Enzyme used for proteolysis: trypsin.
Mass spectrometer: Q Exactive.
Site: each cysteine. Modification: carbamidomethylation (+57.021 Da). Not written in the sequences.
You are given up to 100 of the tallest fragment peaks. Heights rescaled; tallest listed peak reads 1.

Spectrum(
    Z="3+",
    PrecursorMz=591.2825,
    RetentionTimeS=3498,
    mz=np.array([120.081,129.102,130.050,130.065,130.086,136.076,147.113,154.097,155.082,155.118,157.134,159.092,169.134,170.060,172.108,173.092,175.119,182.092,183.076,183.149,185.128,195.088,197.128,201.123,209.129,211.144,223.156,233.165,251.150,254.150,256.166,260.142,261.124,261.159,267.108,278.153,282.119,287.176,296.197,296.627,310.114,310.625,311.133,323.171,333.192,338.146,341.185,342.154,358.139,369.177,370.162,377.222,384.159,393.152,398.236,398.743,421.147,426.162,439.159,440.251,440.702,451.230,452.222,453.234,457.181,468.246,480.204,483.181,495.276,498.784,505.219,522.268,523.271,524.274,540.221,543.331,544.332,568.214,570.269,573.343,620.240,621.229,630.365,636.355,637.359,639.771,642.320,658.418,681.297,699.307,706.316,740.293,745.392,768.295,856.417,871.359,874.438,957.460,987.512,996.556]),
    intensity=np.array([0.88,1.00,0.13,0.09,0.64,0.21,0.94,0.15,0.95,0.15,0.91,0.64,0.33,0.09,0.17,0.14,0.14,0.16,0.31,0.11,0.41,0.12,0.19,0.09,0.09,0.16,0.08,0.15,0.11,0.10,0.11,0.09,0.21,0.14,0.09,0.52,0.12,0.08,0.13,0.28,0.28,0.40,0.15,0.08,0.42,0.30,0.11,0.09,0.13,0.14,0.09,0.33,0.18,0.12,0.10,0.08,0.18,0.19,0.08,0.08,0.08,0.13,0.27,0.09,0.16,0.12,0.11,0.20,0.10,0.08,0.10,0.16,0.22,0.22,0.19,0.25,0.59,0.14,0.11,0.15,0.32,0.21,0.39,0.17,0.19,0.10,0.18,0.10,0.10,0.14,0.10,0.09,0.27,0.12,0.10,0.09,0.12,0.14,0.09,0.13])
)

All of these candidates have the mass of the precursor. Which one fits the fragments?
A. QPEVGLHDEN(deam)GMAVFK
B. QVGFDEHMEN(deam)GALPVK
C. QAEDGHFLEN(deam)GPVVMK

C, i.e. QAEDGHFLEN(deam)GPVVMK. Looking at matched b and y ions, we get 2 for A, 1 for B and 9 for C.

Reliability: very strong
Peak annotations: 120.081 [imm F]; 129.102 [y1-H2O]; 130.086 [y1-NH3]; 147.113 [y1]; 172.108 [a2]; 182.092 [b2-H2O]; 183.076 [b2-NH3]; 254.150 [int(GPV)]; 260.142 [y2-H2O]; 261.124 [y2-NH3]; 278.153 [y2]; 287.176 [y5^2]; 296.197 [int(PVV)]; 310.114 [int(DGH)]; 310.625 [b6-H2O^2]; 311.133 [b3-H2O]; 342.154 [int(GHF)]; 369.177 [int(N(deam)GPV)]; 377.222 [y3]; 384.159 [b7-H2O^2]; 426.162 [b4-H2O]; 439.159 [int(EDGH)]; 440.702 [b8-H2O^2]; 457.181 [int(DGHF)]; 483.181 [b5-H2O]; 505.219 [b9-H2O^2]; 573.343 [y5]; 620.240 [b6-H2O]; 621.229 [b6-NH3]; 630.365 [y6]; 639.771 [b12-H2O^2]; 745.392 [y7]; 768.295 [b7-NH3]; 856.417 [y8-H2O]; 874.438 [y8]; 987.512 [y9]